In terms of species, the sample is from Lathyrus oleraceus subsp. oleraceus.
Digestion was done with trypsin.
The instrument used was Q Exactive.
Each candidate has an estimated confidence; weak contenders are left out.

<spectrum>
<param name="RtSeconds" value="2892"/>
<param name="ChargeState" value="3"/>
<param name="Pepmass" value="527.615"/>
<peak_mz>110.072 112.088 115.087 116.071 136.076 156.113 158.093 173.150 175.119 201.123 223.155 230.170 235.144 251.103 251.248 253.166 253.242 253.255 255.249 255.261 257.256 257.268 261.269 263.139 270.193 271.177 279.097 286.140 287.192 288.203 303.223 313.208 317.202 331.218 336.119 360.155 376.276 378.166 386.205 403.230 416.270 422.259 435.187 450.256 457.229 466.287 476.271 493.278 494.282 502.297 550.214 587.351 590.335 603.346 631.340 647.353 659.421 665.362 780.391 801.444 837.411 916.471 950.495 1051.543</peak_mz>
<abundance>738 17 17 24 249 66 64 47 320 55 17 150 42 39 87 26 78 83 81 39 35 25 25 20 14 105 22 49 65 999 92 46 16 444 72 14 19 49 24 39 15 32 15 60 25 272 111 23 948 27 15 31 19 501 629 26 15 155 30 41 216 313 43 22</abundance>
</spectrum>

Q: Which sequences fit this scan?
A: [TMT6plex]-TYHIGDYVDIR (prob. 99%)

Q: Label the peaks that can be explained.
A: immonium H (110.072) | immonium R-NH3 (112.088) | immonium Y (136.076) | y1-NH3 (158.093) | y1 (175.119) | tag ion (230.170) | internal-YV-CO (235.144) | internal-DY-CO (251.103) | internal-YV (263.139) | y2-H2O (270.193) | y2-NH3 (271.177) | internal-DY (279.097) | internal-IGD (286.140) | y2 (288.203) | a1 (303.223) | b1 (331.218) | internal-GDY (336.119) | internal-DYV (378.166) | y3-NH3 (386.205) | y3 (403.230) | internal-GDYV (435.187) | a2 (466.287) | b2-H2O (476.271) | b2 (494.282) | y4 (502.297) | a3 (603.346) | b3 (631.340) | y5-H2O (647.353) | y5 (665.362) | y6 (780.391) | b5 (801.444) | y7 (837.411) | b6 (916.471) | y8 (950.495)